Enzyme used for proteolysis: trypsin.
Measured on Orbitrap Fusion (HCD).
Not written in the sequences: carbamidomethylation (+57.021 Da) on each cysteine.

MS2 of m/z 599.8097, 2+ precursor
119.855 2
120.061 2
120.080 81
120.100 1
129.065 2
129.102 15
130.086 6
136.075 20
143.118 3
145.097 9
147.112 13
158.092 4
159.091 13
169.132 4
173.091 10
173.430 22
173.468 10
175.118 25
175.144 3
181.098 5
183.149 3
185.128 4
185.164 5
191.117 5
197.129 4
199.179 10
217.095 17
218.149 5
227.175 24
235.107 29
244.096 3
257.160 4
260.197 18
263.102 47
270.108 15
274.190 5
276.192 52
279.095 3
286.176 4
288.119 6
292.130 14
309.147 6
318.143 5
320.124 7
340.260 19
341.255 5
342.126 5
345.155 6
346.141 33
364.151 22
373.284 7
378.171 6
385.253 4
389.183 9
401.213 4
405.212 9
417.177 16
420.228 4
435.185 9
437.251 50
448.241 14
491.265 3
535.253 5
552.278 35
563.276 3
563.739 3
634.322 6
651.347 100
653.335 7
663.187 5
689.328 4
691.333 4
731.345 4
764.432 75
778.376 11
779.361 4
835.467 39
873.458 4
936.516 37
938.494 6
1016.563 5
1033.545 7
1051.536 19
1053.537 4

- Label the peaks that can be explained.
  175.118 y1 +R | 274.190 y2 +V | 437.251 y3 +Y | 552.278 y4 +D | 651.347 y5 +V | 764.432 y6 +I | 835.467 y7 +A | 936.516 y8 +T | 1051.536 y9 +D | 263.102 b2 +FD | 364.151 b3 +T | 435.185 b4 +A | 158.092 y1-NH3 | 257.160 y2-NH3 | 420.228 y3-NH3 | 535.253 y4-NH3 | 634.322 y5-NH3 | 346.141 b3-H2O | 417.177 b4-H2O | 235.107 a2 | 145.097 int TA-CO | 173.091 int TA | 185.128 int AI | 270.108 int DTA-H2O | 286.176 int TAI | 288.119 int DTA | 120.080 immonium F | 136.075 immonium Y

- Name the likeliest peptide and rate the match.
  FDTAIVDYVR - 99%

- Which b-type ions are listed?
  b2, b3 and b4.

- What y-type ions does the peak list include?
  y1, y2, y3, y4, y5, y6, y7, y8 and y9.

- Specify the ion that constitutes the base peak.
  m/z 651.347 corresponds to y5, i.e. the last 5 residues (VDYVR), charge 1+.